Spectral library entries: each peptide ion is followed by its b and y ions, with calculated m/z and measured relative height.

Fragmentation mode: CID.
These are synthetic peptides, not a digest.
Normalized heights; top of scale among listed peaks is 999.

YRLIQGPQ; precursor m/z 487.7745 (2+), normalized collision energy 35
mass=147.076, height=20 = y1
mass=244.129, height=200 = y2
mass=301.151, height=769 = y3
mass=320.172, height=140 = b2
mass=366.214, height=10 = b6²⁺
mass=406.243, height=40 = y7²⁺
mass=414.740, height=120 = b7²⁺
mass=429.209, height=370 = y4
mass=433.256, height=50 = b3
mass=542.293, height=40 = y5
mass=546.340, height=569 = b4
mass=655.377, height=160 = y6
mass=674.398, height=999 = b5
mass=731.420, height=230 = b6
mass=828.473, height=10 = b7

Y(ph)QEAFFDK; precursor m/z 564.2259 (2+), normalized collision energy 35
mass=262.140, height=120 = y2
mass=372.096, height=539 = b2
mass=409.208, height=350 = y3
mass=442.711, height=20 = y7²⁺
mass=501.138, height=170 = b3
mass=556.277, height=999 = y4
mass=572.175, height=30 = b4
mass=627.314, height=420 = y5
mass=719.244, height=220 = b5
mass=756.356, height=899 = y6
mass=866.312, height=140 = b6
mass=884.415, height=40 = y7
mass=981.339, height=100 = b7

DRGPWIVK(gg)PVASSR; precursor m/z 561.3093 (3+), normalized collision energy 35
mass=272.135, height=10 = b2
mass=308.674, height=140 = y6²⁺
mass=349.183, height=60 = y3
mass=363.190, height=30 = b6²⁺
mass=412.724, height=30 = b7²⁺
mass=420.220, height=100 = y4
mass=429.743, height=240 = y7²⁺
mass=479.277, height=160 = y8²⁺
mass=519.289, height=50 = y5
mass=533.793, height=480 = b8²⁺
mass=535.819, height=60 = y9²⁺
mass=612.289, height=90 = b5
mass=616.341, height=999 = y6
mass=631.854, height=30 = b10²⁺
mass=667.372, height=20 = b11²⁺
mass=710.888, height=10 = b12²⁺
mass=725.373, height=310 = b6
mass=824.441, height=300 = b7
mass=858.479, height=60 = y7
mass=957.548, height=30 = y8
mass=1066.579, height=60 = b8